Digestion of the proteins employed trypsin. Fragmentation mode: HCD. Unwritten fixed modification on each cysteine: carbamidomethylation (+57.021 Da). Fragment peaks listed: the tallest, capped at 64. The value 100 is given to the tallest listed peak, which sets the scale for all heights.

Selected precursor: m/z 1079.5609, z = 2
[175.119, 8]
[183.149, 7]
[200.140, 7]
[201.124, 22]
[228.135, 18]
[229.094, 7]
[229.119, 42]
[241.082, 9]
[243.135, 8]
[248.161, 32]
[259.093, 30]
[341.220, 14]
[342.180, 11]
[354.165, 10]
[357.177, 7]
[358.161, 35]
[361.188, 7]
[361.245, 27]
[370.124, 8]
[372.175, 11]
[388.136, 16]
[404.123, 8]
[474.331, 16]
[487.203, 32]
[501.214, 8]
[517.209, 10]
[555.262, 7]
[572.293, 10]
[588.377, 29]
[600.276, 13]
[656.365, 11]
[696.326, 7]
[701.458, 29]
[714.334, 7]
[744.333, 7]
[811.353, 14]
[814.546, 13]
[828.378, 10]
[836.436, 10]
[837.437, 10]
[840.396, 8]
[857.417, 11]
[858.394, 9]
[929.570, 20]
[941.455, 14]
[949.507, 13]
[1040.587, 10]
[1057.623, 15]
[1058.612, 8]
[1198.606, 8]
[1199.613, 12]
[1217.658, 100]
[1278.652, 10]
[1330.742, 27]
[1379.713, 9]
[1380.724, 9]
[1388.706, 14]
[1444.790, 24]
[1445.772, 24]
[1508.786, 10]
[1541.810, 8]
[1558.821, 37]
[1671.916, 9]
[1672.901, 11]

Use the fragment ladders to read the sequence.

Precursor m/z 1079.5609, charge 2+, neutral mass 2157.107 Da.

Start at 19.018 (water plus a proton) and follow the y series from the C-terminus:
y2 248.161: +229.143 = a gap (could be K + T, in either order)
y3 361.245: +113.084 = L/I
y4 474.331: +113.086 = L/I
y5 588.377: +114.046 = N
y6 701.458: +113.081 = L/I
y7 814.546: +113.088 = L/I
y8 929.570: +115.024 = D
y9 1057.623: +128.053 = Q
y10 1217.658: +160.035 = C(+57.02)
y11 1330.742: +113.084 = L/I
y12 1444.790: +114.048 = N
y13 1558.821: +114.031 = N
y14 1671.916: +113.095 = L/I
Mass difference, last y ion to MH+: 486.20 = a stretch of undetermined residues

b ladder as read from the N-terminus, with a proton (1.007) as the base:
b2 229.119: +228.112 = a gap (could be D + L/I, or E + V, or M + P, in either order)
b3 358.161: +129.042 = E
b4 487.203: +129.042 = E
b6 714.334: +227.131 = a gap (could be A + R, or L/I + N, or Q + V, in either order)
b7 828.378: +114.044 = N
b8 941.455: +113.077 = L/I

Together the steps give <gap 228.112>EELNNLCQDLLNLL<gap 229.143>, with each open stretch written as its mass. Leu and Ile weigh the same, so both are written L.

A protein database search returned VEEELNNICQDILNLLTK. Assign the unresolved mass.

VE accounts for the 228.112 gap (calc. 228.111).
TK accounts for the 229.143 gap (calc. 229.143).
Calculated mass 2157.099 Da; observed 2157.107 Da.

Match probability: 0.99
Ion assignments: int LN-CO (200.140); a2 (201.124); int LN (228.135); int NN (229.094); b2 (229.119); int EE-H2O (241.082); int EL (243.135); y2 (248.161); int EE (259.093); int ILN (341.220); int LNN (342.180); int EEL-H2O (354.165); int ELN (357.177); b3 (358.161); y3 (361.245); int EEE-H2O (370.124); int EEL (372.175); int EEE (388.136); int CQD (404.123); y4 (474.331); b4 (487.203); int ICQD (517.209); y5 (588.377); b6-H2O (696.326); y6 (701.458); b6 (714.334); b7-NH3 (811.353); y7 (814.546); b7 (828.378); y8 (929.570); b8 (941.455); y9 (1057.623); y10 (1217.658); y11 (1330.742); y12 (1444.790); y13-NH3 (1541.810); y13 (1558.821); y14 (1671.916)